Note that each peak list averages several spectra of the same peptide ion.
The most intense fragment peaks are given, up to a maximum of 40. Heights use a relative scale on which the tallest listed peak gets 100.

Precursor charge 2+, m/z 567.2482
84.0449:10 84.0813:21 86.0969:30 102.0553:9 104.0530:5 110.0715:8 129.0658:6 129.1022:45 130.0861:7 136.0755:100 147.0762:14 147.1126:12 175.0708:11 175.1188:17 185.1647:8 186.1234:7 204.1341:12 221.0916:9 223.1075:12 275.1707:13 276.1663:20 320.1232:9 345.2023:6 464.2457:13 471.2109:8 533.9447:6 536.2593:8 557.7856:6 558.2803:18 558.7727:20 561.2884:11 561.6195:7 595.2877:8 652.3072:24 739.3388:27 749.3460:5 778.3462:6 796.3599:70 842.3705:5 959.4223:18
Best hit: SSYGSGMSTTR, 0.99
Intensity explained: 55%
From protein: Hypoxanthine phosphoribosyltransferase (hpt, P0A9M2)
Location: 68-78
Species: Escherichia coli
Residues the ladder does not order: S8-T9
Peak identities:
| m/z | ion |
|---|---|
| 104.0530 | imm. M |
| 136.0755 | imm. Y |
| 147.0762 | a2 |
| 175.0708 | b2 |
| 175.1188 | y1 |
| 221.0916 | internal YG |
| 276.1663 | y2 |
| 320.1232 | b3-18 |
| 464.2457 | y4 |
| 471.2109 | y9-18(2+) |
| 595.2877 | y5 |
| 652.3072 | y6 |
| 739.3388 | y7 |
| 778.3462 | y8-18 |
| 796.3599 | y8 |
| 959.4223 | y9 |

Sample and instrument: Taxon: Escherichia coli. Spectra were acquired by HCD fragmentation.